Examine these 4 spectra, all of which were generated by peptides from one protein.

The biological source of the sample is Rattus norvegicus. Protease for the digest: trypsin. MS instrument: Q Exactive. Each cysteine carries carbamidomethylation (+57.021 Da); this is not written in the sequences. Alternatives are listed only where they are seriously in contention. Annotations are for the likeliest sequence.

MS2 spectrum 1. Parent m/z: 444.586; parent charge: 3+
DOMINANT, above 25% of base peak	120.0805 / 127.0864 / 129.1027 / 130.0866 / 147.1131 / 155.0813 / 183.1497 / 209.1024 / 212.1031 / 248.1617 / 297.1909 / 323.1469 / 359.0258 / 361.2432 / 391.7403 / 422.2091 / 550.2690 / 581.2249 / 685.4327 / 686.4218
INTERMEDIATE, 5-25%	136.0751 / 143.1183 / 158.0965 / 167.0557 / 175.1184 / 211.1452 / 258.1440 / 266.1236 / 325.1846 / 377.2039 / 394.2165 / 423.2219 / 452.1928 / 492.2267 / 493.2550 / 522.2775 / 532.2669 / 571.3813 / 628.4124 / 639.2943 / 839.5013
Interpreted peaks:
internal GP-CO 127.0864
y1-H2O 129.1027
y1-NH3 130.0866
y1 147.1131
internal GP 155.0813
internal PI-CO 183.1497
b2 209.1024
internal PI 211.1452
internal GPG 212.1031
y2 248.1617
b3 323.1469
y3 361.2432
y8(2+) 391.7403
b4 422.2091
b5 493.2550
a6 522.2775
b6-H2O 532.2669
b6 550.2690
y5 571.3813
y6 628.4124
y7 685.4327
y9 839.5013
Potential peptides:
  AHNVAGPGGPIITK (very strong, 99%)

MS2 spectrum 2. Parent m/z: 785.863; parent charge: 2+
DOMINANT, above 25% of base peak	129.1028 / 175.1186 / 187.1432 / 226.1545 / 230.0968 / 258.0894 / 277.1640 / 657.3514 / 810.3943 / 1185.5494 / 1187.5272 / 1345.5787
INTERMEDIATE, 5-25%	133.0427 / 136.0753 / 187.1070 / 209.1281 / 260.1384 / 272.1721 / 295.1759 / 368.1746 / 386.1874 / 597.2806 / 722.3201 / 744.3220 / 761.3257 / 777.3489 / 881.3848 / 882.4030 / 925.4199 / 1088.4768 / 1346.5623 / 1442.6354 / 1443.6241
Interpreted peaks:
imm(C(cam)) 133.0427
imm(Y) 136.0753
y1 175.1186
b2-NH3 209.1281
b2 226.1545
internal PC-CO 230.0968
internal PC 258.0894
b3-H2O 368.1746
b3 386.1874
y4 597.2806
b6 761.3257
precursor-NH3(2+) 777.3489
y7 810.3943
y8 925.4199
y9 1088.4768
y10 1185.5494
y11 1345.5787
y12 1442.6354
Potential peptides:
  KPCPYDGGVYVCR (very strong, 99%)

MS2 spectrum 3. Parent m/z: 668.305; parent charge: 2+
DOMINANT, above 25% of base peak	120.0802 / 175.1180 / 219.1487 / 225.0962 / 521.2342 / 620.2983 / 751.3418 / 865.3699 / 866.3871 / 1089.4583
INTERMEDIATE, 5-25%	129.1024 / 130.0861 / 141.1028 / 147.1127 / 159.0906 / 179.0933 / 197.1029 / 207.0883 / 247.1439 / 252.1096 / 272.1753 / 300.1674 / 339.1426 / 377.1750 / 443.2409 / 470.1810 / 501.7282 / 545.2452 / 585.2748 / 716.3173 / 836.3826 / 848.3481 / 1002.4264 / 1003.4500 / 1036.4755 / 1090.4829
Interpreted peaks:
imm(F) 120.0802
y1 175.1180
internal SH-CO 197.1029
internal SH-H2O 207.0883
a2 219.1487
internal SH 225.0962
b2 247.1439
internal HN 252.1096
internal SHN 339.1426
y3 377.1750
internal SHNM 470.1810
y9(2+) 501.7282
y5 521.2342
y10(2+) 545.2452
b5 585.2748
y6 620.2983
b6 716.3173
y7 751.3418
y8-NH3 848.3481
y8 865.3699
y9 1002.4264
y10 1089.4583
Potential peptides:
  VFSHNMVGSSDR (very strong, 99%)

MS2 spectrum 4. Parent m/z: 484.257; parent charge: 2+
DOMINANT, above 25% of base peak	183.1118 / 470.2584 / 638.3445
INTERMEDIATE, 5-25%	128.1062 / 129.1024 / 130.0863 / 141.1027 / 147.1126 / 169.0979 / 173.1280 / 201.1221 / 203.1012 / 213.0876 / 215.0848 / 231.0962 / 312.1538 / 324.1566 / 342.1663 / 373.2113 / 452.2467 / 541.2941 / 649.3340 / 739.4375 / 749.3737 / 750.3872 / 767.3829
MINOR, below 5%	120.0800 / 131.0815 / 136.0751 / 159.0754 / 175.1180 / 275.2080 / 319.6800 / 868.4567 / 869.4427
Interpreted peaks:
y1-H2O 129.1024
y1-NH3 130.0863
internal PA-CO 141.1027
y1 147.1126
internal PA 169.0979
a2 173.1280
b2-H2O 183.1118
b2 201.1221
internal TE-CO 203.1012
internal TE-H2O 213.0876
internal TE 231.0962
b3-H2O 312.1538
y6(2+) 319.6800
internal PPE 324.1566
y3 373.2113
y4-H2O 452.2467
y4 470.2584
y5 541.2941
y6 638.3445
y7-H2O 749.3737
y7 767.3829
y8 868.4567
Potential peptides:
  VTEPAPPEK (very strong, 99%)

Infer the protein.
Myosin-binding protein C, cardiac-type (Mybpc3, P56741).

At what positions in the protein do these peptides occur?
VTEPAPPEK (94-102), AHNVAGPGGPIITK (946-959), VFSHNMVGSSDR (1139-1150), KPCPYDGGVYVCR (1242-1254).

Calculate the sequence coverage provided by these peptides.
4% of the sequence (48 out of 1274 residues).